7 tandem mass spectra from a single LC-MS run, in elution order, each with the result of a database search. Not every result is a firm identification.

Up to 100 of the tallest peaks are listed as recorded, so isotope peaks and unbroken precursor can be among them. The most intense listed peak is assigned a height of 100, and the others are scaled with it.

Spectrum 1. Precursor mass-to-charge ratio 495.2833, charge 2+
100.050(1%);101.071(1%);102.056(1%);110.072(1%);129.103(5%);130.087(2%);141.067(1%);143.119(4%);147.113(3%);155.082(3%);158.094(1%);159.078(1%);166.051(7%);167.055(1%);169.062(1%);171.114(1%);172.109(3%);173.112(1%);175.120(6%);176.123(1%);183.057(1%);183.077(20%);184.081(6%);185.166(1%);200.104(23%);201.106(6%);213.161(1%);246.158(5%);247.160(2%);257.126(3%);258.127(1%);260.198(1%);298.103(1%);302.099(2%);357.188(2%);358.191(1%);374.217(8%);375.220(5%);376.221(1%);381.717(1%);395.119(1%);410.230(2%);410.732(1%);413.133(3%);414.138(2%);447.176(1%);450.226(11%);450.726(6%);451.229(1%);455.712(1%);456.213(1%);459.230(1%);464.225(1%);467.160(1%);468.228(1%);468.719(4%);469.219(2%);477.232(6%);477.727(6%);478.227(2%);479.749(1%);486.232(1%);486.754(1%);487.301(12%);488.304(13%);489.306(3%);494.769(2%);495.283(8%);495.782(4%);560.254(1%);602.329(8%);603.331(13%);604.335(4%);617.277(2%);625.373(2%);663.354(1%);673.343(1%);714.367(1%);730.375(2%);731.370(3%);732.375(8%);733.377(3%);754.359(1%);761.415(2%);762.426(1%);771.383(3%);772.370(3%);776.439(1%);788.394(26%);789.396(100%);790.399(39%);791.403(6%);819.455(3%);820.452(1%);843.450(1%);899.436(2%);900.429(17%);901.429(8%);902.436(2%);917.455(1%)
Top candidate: AVGHHDILK (prob. 90%)
PTMs: none; Protein: Addiction module toxin, Txe/YoeB (DEACI_2882, A0A8S0W966); Order taken from the database: A1-V2
What each peak is:
147.113	y1
260.198	y2
488.304	y4
625.373	y5
381.717	y6++
819.455	y7
410.230	y7++
171.114	b2
617.277	b6
730.375	b7
843.450	b8
129.103	y1-H2O
130.087	y1-NH3
143.119	a2
495.283	precursor++
110.072	imm(H)
410.732	y7++ isotope
489.306	y4 isotope
495.782	precursor++ isotope
820.452	y7 isotope
Likely interfering peptide: AQGEDIQAR/2 at m/z 494.25, with y1 175.120, b2 200.104, y2 246.158, b3 257.126, y3 374.217, y4 487.301, y5 602.329, y6 731.370, y7 788.394

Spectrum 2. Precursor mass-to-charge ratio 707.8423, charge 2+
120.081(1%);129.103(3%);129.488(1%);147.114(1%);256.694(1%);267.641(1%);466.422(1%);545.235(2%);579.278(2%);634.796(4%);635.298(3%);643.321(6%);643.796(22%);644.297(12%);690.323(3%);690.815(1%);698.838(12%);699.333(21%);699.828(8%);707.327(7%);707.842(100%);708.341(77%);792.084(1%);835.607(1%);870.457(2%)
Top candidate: EGSRDRYFQEK (prob. 90%)
PTMs: none; Protein: Inosine-5'-monophosphate dehydrogenase (guaB, A0A8S0VY11); Order taken from the database: G2-D5, R6-E10
What each peak is:
147.114	y1
870.457	y6
643.321	y10++
545.235	b5
634.796	b10++
129.103	y1-H2O
698.838	precursor-H2O++
699.333	precursor-NH3++
707.842	precursor++
120.081	imm(F)
635.298	b10++ isotope
708.341	precursor++ isotope

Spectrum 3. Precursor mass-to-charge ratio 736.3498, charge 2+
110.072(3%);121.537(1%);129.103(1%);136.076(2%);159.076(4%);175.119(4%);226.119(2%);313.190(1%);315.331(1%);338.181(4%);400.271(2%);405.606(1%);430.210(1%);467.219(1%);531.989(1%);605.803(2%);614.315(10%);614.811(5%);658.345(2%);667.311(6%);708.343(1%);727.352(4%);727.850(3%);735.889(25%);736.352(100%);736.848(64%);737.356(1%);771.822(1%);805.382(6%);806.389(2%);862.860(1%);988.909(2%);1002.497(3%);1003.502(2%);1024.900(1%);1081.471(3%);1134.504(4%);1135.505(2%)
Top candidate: YARGEIDAEEYR (prob. 90%)
PTMs: none; Protein: SHOCT domain protein (DEACI_1590, A0A8S0Y357); Order taken from the database: Y1-R3, G4-D7, A8-E9
What each peak is:
175.119	y1
338.181	y2
467.219	y3
667.311	y5
1081.471	y9
805.382	b7
1134.504	b10
727.352	precursor-H2O++
136.076	imm(Y)
727.850	precursor-H2O++ isotope
806.389	b7 isotope
1135.505	b10 isotope

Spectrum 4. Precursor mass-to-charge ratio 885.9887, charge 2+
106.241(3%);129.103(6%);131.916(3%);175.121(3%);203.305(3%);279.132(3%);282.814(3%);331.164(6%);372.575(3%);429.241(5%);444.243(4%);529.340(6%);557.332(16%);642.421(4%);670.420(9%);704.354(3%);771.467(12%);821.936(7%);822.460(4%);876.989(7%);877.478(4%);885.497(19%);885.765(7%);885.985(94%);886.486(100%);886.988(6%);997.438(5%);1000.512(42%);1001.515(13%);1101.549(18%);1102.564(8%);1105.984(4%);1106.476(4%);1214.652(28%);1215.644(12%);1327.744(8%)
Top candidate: KSDLILTPAEVERDGK (prob. 90%)
PTMs: none; Protein: Sulphite reductase, subunit A (DEACI_4025, A0A8S0WIA2); Order taken from the database: S2-D3, P8-K16
What each peak is:
1000.512	y9
1101.549	y10
1214.652	y11
1327.744	y12
821.936	y15++
331.164	b3
444.243	b4
557.332	b5
670.420	b6
771.467	b7
129.103	y1-H2O
529.340	a5
642.421	a6
876.989	precursor-H2O++
877.478	precursor-NH3++
885.985	precursor++
886.486	precursor++ isotope
886.988	precursor++ 2nd isotope
1001.515	y9 isotope
1215.644	y11 isotope

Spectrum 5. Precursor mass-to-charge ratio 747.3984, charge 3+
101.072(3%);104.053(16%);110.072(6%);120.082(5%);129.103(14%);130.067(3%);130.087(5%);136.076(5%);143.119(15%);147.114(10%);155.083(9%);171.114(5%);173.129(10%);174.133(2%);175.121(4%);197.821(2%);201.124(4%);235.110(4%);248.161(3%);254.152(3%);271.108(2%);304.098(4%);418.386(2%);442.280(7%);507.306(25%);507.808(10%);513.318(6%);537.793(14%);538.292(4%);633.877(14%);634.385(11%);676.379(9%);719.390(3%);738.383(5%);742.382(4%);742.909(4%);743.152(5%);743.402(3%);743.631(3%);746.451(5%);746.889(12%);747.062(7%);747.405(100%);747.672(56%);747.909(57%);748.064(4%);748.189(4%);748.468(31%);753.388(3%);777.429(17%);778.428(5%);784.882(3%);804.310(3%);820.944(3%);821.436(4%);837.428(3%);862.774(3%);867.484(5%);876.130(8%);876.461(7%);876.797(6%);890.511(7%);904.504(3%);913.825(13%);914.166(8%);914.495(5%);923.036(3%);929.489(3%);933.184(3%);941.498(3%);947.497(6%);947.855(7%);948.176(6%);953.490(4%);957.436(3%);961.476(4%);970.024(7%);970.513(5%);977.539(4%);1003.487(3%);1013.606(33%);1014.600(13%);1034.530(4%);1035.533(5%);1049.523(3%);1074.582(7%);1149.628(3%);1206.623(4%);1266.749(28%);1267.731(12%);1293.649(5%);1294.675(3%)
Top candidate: GLMGDASDNIPGVPGIGEKTALK (prob. 90%)
PTMs: none; Protein: DNA polymerase I (polA, A0A8S0WPX1); Order taken from the database: G1-L2, D5-I10, P11-V13, P14-L22
What each peak is:
147.114	y1
1013.606	y10
507.306	y10++
1266.749	y13
633.877	y13++
941.498	y19++
970.024	y20++
1035.533	y21++
171.114	b2
129.103	y1-H2O
130.087	y1-NH3
143.119	a2
254.152	internal-PGV
304.098	internal-MGD
104.053	imm(M)
507.808	y10++ isotope
1014.600	y10 isotope

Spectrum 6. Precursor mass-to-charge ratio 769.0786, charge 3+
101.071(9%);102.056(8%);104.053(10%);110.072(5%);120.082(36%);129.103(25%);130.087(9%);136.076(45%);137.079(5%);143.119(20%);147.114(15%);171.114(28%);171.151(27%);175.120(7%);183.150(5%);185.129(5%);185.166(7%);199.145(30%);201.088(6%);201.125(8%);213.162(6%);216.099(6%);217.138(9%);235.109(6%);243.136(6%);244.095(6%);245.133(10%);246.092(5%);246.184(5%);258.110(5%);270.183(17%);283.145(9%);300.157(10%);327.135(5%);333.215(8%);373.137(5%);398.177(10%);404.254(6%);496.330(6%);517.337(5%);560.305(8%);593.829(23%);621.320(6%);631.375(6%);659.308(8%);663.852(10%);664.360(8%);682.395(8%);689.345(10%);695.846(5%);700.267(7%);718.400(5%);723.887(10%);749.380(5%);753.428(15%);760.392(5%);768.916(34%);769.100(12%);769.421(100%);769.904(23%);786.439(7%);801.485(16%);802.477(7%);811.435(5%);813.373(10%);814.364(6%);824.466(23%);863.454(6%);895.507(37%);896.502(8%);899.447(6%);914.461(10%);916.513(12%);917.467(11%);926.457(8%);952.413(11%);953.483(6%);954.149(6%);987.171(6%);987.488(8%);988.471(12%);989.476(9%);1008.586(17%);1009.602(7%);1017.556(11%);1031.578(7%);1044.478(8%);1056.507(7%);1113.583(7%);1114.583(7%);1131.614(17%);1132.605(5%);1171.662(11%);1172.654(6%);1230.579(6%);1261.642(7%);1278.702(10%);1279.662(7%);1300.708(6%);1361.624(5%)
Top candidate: VVAVSDTQGGIFNTDGLNIASVK (prob. 99%)
PTMs: none; Protein: Glutamate dehydrogenase (DEACI_1470, A0A8S0W862); Order taken from the database: V4-G10, I11-F12, G16-L17
What each peak is:
147.114	y1
246.184	y2
333.215	y3
404.254	y4
517.337	y5
631.375	y6
801.485	y8
916.513	y9
1017.556	y10
1131.614	y11
199.145	b2
270.183	b3
914.461	b10
129.103	y1-H2O
130.087	y1-NH3
1113.583	y11-H2O
1114.583	y11-NH3
1261.642	y12-NH3
171.151	a2
101.071	imm(Q)
120.082	imm(F)

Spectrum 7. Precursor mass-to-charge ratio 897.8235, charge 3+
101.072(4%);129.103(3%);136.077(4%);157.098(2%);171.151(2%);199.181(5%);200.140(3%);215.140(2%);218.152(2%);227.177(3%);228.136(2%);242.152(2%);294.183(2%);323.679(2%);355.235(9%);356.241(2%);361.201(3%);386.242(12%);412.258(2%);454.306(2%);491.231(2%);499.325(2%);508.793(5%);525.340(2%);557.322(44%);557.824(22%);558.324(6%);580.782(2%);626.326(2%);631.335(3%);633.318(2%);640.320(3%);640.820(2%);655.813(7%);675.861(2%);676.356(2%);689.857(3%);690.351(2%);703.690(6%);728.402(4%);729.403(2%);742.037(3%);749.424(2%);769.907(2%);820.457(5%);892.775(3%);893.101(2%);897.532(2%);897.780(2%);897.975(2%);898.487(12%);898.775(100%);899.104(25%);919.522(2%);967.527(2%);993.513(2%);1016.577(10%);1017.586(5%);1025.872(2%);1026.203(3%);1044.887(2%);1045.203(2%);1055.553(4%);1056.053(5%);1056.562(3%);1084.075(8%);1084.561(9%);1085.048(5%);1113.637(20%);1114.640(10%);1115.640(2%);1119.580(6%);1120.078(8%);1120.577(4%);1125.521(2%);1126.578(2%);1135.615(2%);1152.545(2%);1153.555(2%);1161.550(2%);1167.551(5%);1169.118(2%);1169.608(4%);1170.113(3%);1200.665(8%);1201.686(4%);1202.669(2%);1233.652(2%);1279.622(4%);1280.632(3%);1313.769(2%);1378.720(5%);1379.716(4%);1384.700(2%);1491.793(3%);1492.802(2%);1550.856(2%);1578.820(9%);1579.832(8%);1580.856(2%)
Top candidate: GLLAVADGMGGHLAGEVAARMALAQLAK (prob. 60%)
What each peak is:
218.152	y2
1084.075	y22++
1119.580	y23++
1169.118	y24++
355.235	b4
454.306	b5
525.340	b6
129.103	y1-H2O
200.140	y2-H2O
101.072	imm(Q)
356.241	b4 isotope
1120.078	y23++ isotope
1120.577	y23++ 2nd isotope

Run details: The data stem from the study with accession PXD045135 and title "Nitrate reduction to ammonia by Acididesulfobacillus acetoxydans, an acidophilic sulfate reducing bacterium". Taxon: Acididesulfobacillus acetoxydans. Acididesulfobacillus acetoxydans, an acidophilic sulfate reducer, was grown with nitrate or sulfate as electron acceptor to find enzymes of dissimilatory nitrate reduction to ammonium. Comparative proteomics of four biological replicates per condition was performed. Sample details: strain: DSM 29876; material: cells; medium: anoxic basal medium with glycerol and yeast extract; time: mid-exponential phase; treatment: nitrate as electron acceptor (20 mM nitrate). The digest was prepared with trypsin. Acquisition: HCD on Orbitrap Exploris 480.